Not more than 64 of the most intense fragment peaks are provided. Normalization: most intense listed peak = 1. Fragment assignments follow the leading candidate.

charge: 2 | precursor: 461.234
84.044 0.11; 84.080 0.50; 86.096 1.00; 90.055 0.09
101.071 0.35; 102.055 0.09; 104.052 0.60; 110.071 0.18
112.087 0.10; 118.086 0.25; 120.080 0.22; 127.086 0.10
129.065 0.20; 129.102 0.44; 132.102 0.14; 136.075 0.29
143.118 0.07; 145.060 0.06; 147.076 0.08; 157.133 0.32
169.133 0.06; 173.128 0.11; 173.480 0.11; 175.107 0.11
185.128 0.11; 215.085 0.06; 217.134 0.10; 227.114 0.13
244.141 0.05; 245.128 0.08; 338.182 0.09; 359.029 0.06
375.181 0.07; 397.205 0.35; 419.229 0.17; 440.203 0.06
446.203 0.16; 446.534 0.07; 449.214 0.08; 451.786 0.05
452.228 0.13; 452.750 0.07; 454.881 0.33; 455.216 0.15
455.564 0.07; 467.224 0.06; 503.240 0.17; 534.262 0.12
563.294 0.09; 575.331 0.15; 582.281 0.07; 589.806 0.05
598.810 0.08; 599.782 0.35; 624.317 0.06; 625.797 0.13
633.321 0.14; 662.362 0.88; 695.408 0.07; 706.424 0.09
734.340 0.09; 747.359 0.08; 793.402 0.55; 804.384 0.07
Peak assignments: y1 +V at 118.086 | y2 +G at 175.107 | y4 +PF at 419.229 | y5 +R at 575.331 | y6 +S at 662.362 | y7 +M at 793.402 | y7^2+ at 397.205 | b2 +GA at 129.065 | b5 +MSR at 503.240 | b7 +PF at 747.359 | b8 +G at 804.384 | b6-18 at 582.281 | a2 at 101.071 | p-18^2+ at 452.228 | internal MSR at 375.181 | immonium M at 104.052 | immonium R-17 at 112.087 | immonium F at 120.080
Likeliest peptide: GAMSRPFGV
Confidence in the match: 0.99
Close rivals: n/a
Mods: none
Bonds covered: 6 of 8
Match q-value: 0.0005
Source protein: Proteasome subunit alpha type-5 (PSMA5, P28066)
Taxon: Homo sapiens
Order taken from the database: G1-A2, P6-F7

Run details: Organism(s): Homo sapiens. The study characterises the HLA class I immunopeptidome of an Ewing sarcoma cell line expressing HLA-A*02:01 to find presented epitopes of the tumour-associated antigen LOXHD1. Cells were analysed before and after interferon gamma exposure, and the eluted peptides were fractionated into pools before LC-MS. Sample conditions: run type: fraction series; strain: SK-N-MC expressing HLA-A*02:01; material: cells; health: Ewing sarcoma; treatment: interferon gamma; dose: 100 IU/mL; time: 24 h; extract: HLA class I peptides (bb7.2 immunoprecipitation); fraction: 9. The peptides were measured without protease digestion. Measured on Orbitrap Fusion (HCD).